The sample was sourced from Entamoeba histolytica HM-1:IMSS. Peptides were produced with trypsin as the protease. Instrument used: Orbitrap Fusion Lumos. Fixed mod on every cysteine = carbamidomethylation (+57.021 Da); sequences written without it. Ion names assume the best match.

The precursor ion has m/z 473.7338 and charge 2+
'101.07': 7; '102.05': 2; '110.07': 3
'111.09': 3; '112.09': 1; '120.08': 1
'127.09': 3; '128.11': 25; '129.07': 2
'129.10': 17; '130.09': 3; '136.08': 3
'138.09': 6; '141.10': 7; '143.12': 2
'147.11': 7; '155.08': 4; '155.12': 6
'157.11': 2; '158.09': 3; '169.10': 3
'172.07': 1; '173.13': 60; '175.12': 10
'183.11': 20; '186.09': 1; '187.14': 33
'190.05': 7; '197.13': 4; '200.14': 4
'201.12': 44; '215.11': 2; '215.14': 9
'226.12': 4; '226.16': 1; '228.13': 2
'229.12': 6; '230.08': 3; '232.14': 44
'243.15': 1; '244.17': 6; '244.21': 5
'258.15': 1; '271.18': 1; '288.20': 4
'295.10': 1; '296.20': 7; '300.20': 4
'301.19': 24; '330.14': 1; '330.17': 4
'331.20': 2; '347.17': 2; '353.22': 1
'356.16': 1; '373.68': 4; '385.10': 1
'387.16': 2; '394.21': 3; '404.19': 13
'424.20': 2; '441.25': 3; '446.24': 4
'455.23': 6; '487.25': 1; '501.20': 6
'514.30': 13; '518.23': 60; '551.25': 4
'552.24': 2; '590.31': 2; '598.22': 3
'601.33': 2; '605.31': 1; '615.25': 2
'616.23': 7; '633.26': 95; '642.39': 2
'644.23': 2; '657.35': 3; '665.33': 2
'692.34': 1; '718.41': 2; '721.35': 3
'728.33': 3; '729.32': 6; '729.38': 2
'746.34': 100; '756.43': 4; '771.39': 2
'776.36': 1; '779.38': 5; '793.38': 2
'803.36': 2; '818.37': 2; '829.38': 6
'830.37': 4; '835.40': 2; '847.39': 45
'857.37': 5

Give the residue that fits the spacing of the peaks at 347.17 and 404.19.
gap=57.02; residue=glycine (G); residue mass=57.02

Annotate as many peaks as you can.
175.12 (y1 +R), 232.14 (y2 +G), 347.17 (y3 +D), 404.19 (y4 +G), 518.23 (y5 +N), 633.26 (y6 +D), 746.34 (y7 +L), 373.68 (y7(2+)), 847.39 (y8 +T), 424.20 (y8(2+)), 201.12 (b2 +VT), 157.11 (y1-18), 158.09 (y1-17), 215.11 (y2-17), 330.14 (y3-17), 387.16 (y4-17), 501.20 (y5-17), 615.25 (y6-18), 616.23 (y6-17), 728.33 (y7-18), 729.32 (y7-17), 829.38 (y8-18), 830.37 (y8-17), 183.11 (b2-18), 296.20 (b3-18), 173.13 (a2), 172.07 (int NG), 187.14 (int TL-28), 197.13 (int TL-18), 215.14 (int TL), 229.12 (int LD), 230.08 (int DN), 330.17 (int TLD), 112.09 (imm. R-17)

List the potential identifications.
VTLDNGDGR (99%)

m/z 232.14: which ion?
The peak at m/z 232.14 is y2: the last 2 residues (GR), charge 1+.

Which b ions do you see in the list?
b2.

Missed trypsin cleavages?
No missed sites.

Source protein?
Rab family GTPase (EHI_067850, A0A8U0WPX5), residues 223 to 231.